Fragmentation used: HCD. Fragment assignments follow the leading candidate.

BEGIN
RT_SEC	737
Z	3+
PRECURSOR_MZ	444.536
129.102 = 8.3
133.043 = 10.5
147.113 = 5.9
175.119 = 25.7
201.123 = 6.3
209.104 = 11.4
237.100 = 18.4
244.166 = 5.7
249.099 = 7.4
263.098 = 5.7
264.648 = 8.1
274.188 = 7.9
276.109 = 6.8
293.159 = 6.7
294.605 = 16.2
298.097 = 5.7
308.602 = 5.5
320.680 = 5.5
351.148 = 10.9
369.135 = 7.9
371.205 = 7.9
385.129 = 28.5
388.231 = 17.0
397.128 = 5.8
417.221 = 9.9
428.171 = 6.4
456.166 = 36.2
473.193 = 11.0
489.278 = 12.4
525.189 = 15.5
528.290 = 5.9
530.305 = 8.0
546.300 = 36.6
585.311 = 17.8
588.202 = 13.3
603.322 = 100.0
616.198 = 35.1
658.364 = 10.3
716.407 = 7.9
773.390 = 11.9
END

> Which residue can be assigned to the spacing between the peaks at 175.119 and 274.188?
The step is 99.069; valine (V) has residue mass 99.068 and matches it.

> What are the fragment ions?
y1 = 175.119; y2 = 274.188; y3 = 388.231; y4 = 489.278; y5 = 546.300; y6 = 603.322; y7 = 716.407; b3 = 385.129; b4 = 456.166; b5 = 616.198; b5(2+) = 308.602; y3-NH3 = 371.205; y5-H2O = 528.290; y5-H2O(2+) = 264.648; y6-H2O = 585.311; y6-H2O(2+) = 293.159; a4 = 428.171; a5 = 588.202; internal HA = 209.104; internal C[+57.0215]H = 298.097; internal C[+57.0215]HA = 369.135; immonium C(cam) = 133.043

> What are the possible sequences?
SC[+57.0215]HAC[+57.0215]IGGTNVR
ID confidence: 0.99
Also possible: none found

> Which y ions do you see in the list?
y1, y2, y3, y4, y5, y6 and y7.

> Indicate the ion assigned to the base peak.
The signal at m/z 603.322 is annotated y6: the last 6 residues (GGTNVR), charge 1+.